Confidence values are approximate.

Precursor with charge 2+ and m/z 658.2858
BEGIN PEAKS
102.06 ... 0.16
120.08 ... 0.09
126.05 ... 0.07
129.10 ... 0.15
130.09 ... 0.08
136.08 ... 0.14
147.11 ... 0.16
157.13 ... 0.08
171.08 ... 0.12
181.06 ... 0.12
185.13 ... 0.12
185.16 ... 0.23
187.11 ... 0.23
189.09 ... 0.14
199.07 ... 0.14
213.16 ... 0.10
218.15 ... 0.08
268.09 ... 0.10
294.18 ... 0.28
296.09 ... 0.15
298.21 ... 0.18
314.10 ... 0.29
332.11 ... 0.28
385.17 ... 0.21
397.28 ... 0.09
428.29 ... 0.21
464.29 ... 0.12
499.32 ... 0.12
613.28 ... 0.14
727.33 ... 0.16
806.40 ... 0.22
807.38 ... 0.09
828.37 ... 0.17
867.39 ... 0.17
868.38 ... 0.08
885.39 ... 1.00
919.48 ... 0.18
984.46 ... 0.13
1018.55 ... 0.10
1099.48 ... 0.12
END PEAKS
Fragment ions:
mz,ion
147.11,y1 +K
294.18,y2 +F
464.29,y4 +GL
613.28,y5 +C(mmts)
727.33,y6 +N
828.37,y7 +T
885.39,y8 +G
984.46,y9 +V
1099.48,y10 +D
332.11,b3 +ESD
129.10,y1-18
130.09,y1-17
867.39,y8-18
199.07,b2-18
314.10,b3-18
102.06,a1
189.09,a2
120.08,imm. F
Proposed peptide: ESDVGTNC(mmts)GLFK
Certainty: 99%
Modifications: methylthio (MMTS) blocking on C8
Mass error: -1.0 ppm
Protein's organism: Saccharomyces cerevisiae
Measured neutral mass: 1314.557 Da
Order not fixed by the main ion series: E1-S2, G9-L10

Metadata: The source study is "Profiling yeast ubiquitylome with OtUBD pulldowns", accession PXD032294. The sample material stems from Saccharomyces cerevisiae. Sample details: material: whole cell lysate, affinity pulldown eluate; medium: YPD; time: mid-exponential phase. Protease used: trypsin. Tandem mass spectra were obtained on Q Exactive.